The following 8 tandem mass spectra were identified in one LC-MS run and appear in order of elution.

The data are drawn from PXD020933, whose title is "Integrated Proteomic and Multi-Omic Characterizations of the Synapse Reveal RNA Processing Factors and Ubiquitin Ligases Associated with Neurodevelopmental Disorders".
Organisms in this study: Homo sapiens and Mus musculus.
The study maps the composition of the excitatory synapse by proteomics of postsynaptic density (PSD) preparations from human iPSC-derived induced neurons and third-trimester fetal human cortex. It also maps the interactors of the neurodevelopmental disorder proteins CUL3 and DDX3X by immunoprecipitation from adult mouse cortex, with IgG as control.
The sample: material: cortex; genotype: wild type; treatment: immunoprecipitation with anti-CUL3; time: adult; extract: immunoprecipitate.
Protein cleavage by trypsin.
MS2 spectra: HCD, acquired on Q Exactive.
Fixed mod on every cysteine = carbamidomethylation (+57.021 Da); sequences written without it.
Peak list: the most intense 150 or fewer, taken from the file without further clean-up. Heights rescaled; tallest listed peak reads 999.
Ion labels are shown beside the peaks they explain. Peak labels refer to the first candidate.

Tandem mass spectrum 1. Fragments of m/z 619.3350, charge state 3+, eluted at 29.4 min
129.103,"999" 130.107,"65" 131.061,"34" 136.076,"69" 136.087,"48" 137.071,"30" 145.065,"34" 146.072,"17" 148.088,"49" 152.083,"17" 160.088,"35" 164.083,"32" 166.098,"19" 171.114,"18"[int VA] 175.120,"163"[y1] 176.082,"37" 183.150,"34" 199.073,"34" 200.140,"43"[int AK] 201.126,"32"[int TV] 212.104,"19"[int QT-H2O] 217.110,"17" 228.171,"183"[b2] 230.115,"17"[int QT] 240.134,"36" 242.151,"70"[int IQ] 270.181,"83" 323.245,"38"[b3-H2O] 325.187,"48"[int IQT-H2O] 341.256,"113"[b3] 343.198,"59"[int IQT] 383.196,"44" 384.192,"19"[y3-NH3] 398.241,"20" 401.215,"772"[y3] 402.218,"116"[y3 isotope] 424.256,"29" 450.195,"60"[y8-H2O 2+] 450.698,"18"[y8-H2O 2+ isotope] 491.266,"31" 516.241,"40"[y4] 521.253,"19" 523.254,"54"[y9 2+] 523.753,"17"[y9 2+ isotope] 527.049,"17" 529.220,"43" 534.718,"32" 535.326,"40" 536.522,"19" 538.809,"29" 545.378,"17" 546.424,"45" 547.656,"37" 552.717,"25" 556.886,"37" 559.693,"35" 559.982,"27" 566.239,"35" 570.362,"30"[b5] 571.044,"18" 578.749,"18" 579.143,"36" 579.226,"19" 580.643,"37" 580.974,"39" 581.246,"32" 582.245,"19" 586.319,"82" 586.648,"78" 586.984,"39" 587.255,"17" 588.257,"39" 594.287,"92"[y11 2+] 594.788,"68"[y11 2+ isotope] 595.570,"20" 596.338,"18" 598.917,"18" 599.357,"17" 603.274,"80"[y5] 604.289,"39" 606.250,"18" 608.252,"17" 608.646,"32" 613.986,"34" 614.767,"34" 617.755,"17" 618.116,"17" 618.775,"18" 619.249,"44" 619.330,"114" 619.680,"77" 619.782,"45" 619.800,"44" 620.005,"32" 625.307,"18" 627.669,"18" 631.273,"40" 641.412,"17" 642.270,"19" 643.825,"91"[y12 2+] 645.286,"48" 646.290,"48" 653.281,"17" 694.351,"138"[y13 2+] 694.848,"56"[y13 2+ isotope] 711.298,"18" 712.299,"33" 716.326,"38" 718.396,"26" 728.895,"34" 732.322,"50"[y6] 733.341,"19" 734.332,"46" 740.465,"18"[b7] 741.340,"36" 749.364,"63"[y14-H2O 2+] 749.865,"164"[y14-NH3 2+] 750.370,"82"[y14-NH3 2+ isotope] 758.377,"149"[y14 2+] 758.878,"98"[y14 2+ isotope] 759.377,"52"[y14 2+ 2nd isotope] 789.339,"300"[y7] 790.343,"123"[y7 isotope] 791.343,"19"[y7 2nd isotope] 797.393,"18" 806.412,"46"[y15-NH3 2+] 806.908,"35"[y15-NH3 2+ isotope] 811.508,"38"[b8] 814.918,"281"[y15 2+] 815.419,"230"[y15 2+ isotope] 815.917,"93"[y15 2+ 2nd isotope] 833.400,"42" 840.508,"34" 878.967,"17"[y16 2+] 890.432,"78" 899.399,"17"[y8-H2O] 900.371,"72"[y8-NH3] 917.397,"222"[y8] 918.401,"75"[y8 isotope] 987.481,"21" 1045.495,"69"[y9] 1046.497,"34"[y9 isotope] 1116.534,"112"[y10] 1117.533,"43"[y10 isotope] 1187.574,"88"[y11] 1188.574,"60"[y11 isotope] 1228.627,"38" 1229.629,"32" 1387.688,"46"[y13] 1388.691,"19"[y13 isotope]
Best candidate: VKIQTVAAKQGESDPER 99%
Matched intensity: 56%
Observed mass: 1854.983 Da
Residues whose order the peaks leave open: P15-E16

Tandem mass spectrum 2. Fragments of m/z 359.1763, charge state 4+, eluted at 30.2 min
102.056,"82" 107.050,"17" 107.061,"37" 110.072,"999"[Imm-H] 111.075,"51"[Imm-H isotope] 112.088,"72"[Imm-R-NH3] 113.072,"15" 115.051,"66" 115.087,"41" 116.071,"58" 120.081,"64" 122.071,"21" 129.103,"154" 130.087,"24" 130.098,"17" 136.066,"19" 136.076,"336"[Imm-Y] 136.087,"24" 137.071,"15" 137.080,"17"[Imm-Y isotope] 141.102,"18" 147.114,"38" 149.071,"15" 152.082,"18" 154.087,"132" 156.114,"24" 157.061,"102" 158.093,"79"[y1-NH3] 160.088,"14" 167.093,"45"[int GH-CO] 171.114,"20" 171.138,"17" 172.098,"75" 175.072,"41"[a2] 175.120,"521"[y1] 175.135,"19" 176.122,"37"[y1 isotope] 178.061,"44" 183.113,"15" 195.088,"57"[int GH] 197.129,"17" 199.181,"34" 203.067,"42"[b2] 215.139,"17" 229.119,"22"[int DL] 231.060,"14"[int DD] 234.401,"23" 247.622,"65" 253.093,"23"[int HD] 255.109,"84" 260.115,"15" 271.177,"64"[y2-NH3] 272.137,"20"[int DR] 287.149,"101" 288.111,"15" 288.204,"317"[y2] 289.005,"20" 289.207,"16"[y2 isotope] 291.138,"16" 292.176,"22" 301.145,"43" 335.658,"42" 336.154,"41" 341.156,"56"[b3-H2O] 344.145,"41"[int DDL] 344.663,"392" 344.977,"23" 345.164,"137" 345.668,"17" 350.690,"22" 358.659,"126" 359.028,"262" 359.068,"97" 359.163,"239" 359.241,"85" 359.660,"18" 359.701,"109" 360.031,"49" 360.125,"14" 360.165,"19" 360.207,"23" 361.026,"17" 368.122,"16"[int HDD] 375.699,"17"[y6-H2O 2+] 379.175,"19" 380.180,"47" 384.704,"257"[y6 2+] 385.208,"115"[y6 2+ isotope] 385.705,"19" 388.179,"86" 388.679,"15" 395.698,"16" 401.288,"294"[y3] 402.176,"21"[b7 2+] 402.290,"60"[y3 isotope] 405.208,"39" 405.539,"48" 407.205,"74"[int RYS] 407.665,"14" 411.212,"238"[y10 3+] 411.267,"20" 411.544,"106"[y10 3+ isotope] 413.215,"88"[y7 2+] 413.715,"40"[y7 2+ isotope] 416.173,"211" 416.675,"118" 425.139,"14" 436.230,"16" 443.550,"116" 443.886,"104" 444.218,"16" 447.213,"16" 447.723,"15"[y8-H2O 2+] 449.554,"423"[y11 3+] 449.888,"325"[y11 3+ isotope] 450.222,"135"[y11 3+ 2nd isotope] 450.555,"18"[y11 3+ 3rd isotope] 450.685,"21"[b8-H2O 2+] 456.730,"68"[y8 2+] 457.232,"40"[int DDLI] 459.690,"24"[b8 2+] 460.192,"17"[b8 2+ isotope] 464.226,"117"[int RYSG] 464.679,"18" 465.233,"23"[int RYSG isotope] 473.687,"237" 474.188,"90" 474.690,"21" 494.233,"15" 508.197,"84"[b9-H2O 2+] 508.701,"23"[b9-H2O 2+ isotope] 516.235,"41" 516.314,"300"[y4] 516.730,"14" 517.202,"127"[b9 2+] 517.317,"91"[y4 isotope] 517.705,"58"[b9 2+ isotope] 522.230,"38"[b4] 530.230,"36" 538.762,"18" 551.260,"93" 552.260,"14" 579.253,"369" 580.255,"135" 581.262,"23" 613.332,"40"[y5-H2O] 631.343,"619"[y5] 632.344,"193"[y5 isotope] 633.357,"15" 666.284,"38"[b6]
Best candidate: SDRYSGHDDLIR 99%
Matched intensity: 56%
Observed mass: 1432.676 Da
Residues whose order the peaks leave open: R3-Y4

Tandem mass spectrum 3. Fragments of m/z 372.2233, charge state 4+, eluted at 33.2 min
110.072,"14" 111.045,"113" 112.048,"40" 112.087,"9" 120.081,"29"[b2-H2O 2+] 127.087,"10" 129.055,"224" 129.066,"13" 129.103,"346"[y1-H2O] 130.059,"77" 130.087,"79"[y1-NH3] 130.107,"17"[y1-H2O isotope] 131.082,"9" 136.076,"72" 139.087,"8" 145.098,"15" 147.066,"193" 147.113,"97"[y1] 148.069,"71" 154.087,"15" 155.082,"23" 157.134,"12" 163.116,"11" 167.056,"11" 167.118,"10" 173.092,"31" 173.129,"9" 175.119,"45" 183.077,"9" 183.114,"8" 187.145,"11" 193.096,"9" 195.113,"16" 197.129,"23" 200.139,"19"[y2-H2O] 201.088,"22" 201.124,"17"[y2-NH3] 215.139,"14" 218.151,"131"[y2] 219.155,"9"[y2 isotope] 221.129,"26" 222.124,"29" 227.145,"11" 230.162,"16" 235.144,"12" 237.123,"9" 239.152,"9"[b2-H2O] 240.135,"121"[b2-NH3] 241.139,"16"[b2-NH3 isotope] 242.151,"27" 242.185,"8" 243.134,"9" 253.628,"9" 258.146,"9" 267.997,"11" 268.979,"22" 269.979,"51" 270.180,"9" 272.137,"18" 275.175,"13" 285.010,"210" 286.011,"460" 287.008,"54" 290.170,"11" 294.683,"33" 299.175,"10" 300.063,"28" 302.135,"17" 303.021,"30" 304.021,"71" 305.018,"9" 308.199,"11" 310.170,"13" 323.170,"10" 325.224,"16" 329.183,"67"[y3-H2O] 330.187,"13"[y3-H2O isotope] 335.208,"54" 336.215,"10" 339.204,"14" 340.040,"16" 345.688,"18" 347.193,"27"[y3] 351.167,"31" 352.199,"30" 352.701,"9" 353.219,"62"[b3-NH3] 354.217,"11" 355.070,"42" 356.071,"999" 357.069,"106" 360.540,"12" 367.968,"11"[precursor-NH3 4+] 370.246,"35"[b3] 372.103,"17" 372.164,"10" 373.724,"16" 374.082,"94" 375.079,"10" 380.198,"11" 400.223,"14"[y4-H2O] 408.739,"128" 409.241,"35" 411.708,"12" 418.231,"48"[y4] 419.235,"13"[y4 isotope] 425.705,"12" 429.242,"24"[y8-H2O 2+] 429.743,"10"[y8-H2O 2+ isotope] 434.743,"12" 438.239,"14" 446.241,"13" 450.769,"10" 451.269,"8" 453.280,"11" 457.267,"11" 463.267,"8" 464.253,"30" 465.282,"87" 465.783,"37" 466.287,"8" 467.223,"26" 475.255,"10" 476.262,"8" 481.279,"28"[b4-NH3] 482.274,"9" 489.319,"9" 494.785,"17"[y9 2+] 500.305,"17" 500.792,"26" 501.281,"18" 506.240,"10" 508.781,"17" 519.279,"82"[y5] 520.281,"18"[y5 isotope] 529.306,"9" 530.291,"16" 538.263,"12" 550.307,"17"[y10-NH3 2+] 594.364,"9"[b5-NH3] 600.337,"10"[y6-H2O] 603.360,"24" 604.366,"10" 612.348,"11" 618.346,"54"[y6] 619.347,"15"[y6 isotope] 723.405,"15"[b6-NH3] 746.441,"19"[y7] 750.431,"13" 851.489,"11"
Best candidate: QKLQLEKVTAEAK 99%
Matched intensity: 24%
Observed mass: 1484.864 Da
Residues whose order the peaks leave open: Q1-L3, L5-E6

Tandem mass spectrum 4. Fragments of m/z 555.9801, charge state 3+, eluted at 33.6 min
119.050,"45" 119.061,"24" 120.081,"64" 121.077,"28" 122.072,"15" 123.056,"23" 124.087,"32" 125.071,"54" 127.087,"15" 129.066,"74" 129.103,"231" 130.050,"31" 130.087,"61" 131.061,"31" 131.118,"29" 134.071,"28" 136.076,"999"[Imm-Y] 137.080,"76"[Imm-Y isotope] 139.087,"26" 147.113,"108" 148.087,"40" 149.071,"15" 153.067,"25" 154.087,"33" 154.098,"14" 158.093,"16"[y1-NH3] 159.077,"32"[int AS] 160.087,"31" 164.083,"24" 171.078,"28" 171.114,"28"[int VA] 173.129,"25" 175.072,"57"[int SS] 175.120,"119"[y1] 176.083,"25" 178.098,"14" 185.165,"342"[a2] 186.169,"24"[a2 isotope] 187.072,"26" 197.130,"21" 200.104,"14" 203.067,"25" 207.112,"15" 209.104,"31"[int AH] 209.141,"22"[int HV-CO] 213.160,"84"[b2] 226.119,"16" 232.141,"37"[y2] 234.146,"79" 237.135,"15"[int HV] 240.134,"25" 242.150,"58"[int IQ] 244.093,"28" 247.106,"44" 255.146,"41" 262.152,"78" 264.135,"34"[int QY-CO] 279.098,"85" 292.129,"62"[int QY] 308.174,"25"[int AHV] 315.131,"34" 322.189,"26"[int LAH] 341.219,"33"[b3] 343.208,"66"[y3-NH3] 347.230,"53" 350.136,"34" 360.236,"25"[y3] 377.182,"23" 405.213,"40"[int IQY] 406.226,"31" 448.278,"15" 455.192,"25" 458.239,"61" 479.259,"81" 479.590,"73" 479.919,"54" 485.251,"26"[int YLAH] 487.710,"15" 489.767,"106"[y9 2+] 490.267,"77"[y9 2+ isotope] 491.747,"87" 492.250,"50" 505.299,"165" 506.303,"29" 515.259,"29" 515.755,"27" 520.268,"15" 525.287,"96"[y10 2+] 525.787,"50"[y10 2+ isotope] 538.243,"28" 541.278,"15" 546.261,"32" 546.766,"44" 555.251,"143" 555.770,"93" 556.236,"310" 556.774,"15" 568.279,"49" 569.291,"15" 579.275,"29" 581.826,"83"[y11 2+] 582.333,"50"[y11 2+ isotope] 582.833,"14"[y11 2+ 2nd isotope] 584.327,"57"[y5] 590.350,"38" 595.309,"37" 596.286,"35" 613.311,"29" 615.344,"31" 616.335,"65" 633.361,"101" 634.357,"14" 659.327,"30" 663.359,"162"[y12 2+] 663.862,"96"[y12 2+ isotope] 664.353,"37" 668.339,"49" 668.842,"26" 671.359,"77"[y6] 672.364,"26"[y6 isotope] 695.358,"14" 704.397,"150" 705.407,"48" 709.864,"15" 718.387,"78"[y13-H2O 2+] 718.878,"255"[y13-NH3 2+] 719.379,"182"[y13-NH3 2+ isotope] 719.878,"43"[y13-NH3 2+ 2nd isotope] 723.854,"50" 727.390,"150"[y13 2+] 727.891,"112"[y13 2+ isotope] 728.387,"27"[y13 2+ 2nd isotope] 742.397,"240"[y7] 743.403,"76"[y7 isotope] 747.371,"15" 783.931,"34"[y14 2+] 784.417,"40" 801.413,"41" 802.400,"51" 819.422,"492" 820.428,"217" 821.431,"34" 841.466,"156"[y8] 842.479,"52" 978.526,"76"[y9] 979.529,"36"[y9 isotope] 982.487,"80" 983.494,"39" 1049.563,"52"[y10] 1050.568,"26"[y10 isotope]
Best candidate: VIQYLAHVASSHKGR 99%
Matched intensity: 48%
Observed mass: 1664.918 Da
Residues whose order the peaks leave open: S11-H12

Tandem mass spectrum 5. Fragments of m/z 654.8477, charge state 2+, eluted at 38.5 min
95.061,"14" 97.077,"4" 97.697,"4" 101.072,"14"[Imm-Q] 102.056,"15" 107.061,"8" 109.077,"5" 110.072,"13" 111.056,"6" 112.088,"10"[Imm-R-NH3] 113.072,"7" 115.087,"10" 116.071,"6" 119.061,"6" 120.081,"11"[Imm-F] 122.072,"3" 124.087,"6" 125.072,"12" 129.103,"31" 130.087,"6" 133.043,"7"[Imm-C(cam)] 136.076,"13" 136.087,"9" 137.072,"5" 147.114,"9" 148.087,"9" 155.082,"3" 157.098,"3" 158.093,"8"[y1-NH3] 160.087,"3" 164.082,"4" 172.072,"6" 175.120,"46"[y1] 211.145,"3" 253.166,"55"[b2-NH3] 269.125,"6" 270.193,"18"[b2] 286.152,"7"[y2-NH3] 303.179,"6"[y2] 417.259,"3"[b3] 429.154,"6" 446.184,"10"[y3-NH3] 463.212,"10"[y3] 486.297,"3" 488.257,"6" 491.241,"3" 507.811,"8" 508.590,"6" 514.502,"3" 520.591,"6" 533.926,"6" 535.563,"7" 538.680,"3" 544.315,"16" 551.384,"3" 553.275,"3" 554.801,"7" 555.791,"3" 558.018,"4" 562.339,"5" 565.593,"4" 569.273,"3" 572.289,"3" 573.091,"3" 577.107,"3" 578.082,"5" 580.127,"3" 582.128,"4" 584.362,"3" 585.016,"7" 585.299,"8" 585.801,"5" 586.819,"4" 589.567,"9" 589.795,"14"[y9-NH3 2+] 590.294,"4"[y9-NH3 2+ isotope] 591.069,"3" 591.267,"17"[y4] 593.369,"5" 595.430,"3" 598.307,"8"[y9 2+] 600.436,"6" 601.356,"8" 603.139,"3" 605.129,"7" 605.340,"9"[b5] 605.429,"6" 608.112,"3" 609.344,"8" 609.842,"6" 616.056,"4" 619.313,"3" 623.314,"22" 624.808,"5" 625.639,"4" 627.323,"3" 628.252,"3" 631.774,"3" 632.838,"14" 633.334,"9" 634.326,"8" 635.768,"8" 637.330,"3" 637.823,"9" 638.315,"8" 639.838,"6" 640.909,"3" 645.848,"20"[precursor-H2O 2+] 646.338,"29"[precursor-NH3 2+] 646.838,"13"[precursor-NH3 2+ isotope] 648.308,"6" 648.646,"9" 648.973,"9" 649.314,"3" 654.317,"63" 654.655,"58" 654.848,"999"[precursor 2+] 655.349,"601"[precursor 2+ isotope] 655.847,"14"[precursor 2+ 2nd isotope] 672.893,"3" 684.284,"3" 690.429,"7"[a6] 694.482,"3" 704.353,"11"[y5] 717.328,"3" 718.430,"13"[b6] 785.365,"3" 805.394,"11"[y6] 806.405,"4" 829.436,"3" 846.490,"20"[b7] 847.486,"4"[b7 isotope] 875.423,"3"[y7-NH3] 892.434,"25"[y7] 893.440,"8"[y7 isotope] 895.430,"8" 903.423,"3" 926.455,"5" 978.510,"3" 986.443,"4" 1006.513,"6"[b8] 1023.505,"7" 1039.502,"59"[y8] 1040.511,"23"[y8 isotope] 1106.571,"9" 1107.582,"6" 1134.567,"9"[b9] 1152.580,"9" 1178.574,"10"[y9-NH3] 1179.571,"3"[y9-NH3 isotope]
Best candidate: IRFSTIQCQR 99%
Matched intensity: 73%
Protein: Myosin phosphatase Rho-interacting protein (Mprip, Q5SWZ5)
Observed mass: 1307.681 Da
Residues whose order the peaks leave open: none

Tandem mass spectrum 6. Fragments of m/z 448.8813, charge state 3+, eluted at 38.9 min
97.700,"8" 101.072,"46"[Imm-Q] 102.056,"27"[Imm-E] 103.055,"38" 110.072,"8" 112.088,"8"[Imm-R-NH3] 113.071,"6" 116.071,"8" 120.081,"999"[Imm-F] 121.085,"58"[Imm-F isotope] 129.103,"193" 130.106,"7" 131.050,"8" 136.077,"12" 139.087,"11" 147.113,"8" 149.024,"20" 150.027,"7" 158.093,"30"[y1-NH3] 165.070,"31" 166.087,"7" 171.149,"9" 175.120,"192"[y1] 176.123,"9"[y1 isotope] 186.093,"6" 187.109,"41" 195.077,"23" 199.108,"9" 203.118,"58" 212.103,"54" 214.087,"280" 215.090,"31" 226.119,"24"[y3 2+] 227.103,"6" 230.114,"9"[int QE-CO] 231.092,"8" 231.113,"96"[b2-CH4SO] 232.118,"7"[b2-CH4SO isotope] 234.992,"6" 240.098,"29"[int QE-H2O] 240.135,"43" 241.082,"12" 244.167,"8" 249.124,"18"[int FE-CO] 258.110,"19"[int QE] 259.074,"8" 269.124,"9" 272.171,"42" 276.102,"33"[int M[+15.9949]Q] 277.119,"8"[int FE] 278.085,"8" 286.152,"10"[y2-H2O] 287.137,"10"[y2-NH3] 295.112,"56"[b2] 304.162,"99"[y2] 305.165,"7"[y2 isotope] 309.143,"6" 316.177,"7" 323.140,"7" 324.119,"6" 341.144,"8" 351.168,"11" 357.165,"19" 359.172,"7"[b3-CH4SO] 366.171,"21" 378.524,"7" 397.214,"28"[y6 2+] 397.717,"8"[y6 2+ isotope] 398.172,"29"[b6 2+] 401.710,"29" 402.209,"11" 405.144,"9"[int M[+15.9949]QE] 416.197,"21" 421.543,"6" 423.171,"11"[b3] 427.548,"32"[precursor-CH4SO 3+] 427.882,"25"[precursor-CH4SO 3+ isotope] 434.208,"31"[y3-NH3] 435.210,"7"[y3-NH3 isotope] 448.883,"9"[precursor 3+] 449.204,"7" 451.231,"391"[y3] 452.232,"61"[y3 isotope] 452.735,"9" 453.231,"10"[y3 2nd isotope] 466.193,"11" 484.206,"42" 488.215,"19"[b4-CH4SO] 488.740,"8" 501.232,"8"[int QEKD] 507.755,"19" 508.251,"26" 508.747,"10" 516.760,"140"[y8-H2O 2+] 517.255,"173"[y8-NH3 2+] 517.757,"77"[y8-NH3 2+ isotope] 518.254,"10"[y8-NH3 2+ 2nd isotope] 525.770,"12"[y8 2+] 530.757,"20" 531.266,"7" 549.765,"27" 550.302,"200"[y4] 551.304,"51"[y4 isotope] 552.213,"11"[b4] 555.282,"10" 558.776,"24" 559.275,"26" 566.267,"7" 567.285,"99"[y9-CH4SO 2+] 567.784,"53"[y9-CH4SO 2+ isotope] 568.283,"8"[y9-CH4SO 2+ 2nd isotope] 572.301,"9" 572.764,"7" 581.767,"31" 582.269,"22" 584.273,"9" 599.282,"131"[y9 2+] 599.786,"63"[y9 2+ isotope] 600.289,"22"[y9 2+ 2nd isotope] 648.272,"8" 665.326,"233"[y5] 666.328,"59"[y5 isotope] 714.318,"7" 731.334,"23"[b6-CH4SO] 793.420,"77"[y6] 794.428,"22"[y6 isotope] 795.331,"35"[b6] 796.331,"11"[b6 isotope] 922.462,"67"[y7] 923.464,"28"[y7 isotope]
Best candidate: FM[+15.9949]QEKDVFER 99%
Matched intensity: 73%
Observed mass: 1343.622 Da
Residues whose order the peaks leave open: none

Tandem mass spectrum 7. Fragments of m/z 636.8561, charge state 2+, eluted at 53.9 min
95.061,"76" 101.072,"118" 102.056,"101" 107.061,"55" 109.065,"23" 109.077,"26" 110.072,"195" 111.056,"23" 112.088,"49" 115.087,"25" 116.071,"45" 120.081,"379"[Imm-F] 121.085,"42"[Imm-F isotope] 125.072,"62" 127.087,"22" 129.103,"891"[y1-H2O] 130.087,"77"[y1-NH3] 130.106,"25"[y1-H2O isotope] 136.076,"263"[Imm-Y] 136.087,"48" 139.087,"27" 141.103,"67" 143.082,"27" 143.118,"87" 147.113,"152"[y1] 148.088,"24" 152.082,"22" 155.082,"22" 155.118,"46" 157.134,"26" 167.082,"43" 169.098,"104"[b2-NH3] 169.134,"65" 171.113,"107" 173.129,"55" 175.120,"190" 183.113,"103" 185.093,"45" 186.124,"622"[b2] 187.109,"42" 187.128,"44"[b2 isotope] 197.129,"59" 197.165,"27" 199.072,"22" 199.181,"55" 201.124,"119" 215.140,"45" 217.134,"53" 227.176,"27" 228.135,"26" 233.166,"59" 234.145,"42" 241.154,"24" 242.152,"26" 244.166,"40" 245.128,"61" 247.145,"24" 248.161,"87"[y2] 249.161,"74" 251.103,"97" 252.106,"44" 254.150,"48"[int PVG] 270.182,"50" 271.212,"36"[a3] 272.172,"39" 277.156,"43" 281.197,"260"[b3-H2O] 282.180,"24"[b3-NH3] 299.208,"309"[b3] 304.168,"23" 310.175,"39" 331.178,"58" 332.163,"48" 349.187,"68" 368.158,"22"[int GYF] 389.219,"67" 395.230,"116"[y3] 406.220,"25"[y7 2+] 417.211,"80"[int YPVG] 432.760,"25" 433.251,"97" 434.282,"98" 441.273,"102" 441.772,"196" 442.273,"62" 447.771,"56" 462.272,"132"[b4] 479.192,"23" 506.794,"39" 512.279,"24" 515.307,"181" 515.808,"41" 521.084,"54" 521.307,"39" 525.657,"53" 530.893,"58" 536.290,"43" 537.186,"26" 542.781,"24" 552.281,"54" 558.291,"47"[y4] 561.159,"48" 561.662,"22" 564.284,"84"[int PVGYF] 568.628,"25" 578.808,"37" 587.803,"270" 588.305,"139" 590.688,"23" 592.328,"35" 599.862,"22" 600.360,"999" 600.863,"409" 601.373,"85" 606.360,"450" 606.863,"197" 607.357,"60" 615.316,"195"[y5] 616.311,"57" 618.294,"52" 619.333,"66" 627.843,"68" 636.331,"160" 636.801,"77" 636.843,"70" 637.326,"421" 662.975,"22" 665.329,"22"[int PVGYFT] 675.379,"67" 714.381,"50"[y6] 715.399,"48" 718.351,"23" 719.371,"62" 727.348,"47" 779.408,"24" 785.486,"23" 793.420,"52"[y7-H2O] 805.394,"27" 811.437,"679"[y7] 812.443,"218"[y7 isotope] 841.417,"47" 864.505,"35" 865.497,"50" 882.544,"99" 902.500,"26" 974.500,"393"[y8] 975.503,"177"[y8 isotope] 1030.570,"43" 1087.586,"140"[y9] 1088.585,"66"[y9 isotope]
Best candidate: GKIYPVGYFTK 99%
Matched intensity: 40%
Observed mass: 1271.698 Da
Residues whose order the peaks leave open: G1-K2

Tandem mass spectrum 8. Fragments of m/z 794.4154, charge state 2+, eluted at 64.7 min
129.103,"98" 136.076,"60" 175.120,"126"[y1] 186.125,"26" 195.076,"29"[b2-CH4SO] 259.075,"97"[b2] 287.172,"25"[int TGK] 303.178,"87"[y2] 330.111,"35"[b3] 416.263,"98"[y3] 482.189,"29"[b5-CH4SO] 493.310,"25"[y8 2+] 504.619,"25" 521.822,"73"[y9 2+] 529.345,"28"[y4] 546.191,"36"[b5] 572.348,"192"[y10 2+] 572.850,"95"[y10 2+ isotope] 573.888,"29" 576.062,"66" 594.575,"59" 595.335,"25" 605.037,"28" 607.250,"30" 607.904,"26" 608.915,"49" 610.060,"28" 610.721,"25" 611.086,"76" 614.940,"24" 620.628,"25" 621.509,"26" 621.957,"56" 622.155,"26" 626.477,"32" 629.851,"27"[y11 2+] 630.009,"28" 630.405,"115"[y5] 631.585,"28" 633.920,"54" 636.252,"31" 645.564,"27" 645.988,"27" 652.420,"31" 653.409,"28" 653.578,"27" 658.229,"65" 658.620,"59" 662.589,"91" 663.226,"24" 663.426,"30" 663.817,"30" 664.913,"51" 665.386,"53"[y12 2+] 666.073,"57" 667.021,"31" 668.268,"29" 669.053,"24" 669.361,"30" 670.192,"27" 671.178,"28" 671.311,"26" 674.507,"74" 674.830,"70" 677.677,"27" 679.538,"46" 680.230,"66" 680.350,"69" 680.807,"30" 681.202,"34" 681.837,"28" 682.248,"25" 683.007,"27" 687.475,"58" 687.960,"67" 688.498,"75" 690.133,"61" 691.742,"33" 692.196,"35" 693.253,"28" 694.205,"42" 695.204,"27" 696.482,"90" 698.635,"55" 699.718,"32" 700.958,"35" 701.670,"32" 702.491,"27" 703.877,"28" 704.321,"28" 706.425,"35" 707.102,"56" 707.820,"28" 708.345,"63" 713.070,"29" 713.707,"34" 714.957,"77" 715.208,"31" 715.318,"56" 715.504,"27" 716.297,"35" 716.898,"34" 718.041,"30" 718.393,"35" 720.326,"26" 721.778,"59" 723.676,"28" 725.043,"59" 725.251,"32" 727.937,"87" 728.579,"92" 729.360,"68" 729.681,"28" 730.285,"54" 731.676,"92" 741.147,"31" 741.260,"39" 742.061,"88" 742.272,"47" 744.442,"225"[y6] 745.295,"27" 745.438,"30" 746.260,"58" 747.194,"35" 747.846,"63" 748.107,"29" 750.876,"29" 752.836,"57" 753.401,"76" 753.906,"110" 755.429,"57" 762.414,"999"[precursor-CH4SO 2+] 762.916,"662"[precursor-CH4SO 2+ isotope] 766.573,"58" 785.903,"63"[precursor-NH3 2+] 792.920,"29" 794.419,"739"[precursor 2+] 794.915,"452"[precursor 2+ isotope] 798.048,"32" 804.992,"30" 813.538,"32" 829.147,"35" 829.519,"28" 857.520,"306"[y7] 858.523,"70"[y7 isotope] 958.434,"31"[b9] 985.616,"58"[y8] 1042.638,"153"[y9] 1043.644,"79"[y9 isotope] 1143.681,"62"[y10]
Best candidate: [-17.0265]-QM[+15.9949]ADTGKLNTLLQR 99%
Matched intensity: 49%
Observed mass: 1586.816 Da
Residues whose order the peaks leave open: Q1-M2